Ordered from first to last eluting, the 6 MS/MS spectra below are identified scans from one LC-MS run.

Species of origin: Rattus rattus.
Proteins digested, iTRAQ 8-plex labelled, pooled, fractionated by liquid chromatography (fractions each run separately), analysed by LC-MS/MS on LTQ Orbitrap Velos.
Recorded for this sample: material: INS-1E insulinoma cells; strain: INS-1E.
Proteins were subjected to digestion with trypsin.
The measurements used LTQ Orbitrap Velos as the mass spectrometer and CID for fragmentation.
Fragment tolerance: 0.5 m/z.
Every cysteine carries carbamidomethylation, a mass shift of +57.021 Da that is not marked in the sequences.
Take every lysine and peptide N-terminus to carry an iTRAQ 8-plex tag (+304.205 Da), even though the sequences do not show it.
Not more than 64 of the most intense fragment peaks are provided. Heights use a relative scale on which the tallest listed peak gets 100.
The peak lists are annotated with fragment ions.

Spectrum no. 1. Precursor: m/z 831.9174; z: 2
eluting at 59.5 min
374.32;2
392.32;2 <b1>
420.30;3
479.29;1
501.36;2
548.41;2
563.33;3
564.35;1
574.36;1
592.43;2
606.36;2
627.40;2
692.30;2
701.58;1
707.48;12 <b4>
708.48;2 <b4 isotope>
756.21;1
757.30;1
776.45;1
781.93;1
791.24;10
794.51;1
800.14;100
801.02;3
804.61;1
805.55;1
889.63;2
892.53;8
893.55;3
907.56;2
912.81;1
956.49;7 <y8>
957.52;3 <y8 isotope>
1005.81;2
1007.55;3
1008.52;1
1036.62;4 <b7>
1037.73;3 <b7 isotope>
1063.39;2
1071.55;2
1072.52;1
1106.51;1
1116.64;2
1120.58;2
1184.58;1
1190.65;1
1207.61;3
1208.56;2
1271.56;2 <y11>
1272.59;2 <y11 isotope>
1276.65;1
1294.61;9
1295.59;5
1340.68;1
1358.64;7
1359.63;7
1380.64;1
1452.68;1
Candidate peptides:
1) SSLDSIEM(+15.99)AYAR	probable
Precursor error: -2.1 ppm
Cleavages seen: 3 of 11
Precursor neutral mass: 1661.820 Da
Stretches of unproven order: S2-D4, S5-E7, M8-R12

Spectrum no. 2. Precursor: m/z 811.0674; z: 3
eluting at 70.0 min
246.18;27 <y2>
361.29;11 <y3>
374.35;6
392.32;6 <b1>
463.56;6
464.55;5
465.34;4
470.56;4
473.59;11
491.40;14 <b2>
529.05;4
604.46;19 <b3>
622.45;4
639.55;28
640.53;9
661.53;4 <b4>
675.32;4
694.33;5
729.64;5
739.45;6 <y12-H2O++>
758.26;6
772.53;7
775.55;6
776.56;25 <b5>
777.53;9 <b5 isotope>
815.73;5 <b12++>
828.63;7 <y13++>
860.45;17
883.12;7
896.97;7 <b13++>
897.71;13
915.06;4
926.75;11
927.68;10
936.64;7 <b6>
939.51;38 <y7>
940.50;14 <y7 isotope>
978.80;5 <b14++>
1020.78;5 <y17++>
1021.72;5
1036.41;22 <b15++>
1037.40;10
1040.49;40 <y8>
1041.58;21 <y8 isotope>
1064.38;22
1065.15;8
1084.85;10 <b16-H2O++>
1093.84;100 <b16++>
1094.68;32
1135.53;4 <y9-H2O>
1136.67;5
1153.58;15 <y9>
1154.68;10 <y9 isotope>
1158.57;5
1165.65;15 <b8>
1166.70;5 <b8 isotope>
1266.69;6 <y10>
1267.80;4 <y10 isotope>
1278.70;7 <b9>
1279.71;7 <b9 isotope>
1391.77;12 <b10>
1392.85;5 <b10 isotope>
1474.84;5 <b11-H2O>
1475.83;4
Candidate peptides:
1) SVIGDCTQLLTHYYDDAR	secure
Precursor error: +0.5 ppm
Cleavages seen: 15 of 17
Precursor neutral mass: 2430.180 Da
Stretches of unproven order: T7-Q8, A17-R18

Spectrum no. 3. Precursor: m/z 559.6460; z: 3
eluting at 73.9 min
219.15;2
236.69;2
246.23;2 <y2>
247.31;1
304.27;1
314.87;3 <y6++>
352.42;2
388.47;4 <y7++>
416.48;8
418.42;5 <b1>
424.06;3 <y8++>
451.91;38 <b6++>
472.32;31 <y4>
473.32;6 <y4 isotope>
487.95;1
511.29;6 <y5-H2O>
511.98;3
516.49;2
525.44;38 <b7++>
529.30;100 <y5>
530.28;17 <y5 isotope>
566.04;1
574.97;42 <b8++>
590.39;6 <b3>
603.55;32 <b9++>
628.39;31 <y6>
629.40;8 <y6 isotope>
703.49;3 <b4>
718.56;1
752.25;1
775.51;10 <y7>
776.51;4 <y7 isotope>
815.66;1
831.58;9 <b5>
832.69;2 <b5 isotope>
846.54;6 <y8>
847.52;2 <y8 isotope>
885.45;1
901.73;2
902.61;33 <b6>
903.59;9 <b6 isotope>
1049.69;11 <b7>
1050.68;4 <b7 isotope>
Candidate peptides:
1) IGDLQAFVGPEAR	secure
Precursor error: -2.3 ppm
Cleavages seen: 9 of 12
Precursor neutral mass: 1675.916 Da
Stretches of unproven order: G2-D3, P10-E11, A12-R13

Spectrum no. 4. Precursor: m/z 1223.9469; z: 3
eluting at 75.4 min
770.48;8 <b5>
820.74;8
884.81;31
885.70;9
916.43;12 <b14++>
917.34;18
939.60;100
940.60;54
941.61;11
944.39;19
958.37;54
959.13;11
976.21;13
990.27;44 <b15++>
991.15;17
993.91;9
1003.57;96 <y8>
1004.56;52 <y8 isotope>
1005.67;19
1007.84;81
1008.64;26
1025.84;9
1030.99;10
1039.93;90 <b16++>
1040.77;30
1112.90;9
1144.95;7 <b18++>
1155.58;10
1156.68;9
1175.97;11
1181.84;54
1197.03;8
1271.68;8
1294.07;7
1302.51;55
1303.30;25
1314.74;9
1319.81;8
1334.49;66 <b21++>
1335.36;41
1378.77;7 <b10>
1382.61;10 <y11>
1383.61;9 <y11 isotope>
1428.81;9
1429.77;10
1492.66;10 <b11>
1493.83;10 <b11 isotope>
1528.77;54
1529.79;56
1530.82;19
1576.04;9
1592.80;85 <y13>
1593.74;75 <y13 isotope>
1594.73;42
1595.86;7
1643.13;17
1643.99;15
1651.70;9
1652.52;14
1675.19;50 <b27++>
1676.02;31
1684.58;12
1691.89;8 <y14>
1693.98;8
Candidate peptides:
1) SSSGM(+15.99)PIRIENPNQFVPLYTDPQEVLDM(+15.99)R	probable
Precursor error: +1.8 ppm
Cleavages seen: 9 of 28
Precursor neutral mass: 3668.819 Da
Stretches of unproven order: S1-M5, P6-E10, P12-Q14, P17-L18, Y19-D21, P22-D27, M28-R29

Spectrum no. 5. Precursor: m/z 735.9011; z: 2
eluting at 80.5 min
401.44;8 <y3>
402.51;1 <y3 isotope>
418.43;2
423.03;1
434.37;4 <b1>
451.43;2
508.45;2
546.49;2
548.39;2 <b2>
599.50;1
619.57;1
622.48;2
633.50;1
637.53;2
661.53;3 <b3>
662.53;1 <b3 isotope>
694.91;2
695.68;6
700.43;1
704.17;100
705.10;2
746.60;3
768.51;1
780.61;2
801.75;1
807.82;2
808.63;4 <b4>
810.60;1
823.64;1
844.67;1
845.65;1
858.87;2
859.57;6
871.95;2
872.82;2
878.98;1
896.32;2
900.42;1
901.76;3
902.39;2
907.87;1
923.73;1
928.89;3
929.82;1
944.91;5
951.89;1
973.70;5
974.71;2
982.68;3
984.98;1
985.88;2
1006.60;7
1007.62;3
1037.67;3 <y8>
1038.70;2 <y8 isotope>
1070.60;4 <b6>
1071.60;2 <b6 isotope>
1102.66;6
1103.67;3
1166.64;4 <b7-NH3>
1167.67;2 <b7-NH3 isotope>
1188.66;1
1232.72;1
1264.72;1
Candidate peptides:
1) ENLFM(+15.99)DLLR	probable
Precursor error: +1.5 ppm
Cleavages seen: 5 of 8
Precursor neutral mass: 1469.788 Da
Stretches of unproven order: M5-D6, L7-R9

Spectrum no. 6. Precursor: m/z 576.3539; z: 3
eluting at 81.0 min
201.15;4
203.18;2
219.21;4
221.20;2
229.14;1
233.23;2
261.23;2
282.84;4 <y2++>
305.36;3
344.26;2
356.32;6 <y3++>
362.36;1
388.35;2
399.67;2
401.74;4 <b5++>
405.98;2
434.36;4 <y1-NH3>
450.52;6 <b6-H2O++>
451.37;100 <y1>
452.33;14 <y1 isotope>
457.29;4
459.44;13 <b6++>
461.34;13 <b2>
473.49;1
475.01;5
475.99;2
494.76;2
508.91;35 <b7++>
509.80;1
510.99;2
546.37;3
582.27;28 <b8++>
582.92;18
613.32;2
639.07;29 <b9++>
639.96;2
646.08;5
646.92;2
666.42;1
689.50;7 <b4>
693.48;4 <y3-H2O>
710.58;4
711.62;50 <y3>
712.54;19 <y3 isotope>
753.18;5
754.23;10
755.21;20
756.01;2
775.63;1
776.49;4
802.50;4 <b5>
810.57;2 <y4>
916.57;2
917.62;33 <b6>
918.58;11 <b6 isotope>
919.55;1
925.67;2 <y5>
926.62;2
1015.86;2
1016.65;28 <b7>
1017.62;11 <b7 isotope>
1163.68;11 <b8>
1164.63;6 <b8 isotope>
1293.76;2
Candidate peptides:
1) GVIDLDVFLK	secure
Precursor error: -5.3 ppm
Cleavages seen: 7 of 9
Precursor neutral mass: 1726.040 Da
Stretches of unproven order: G1-V2, I3-D4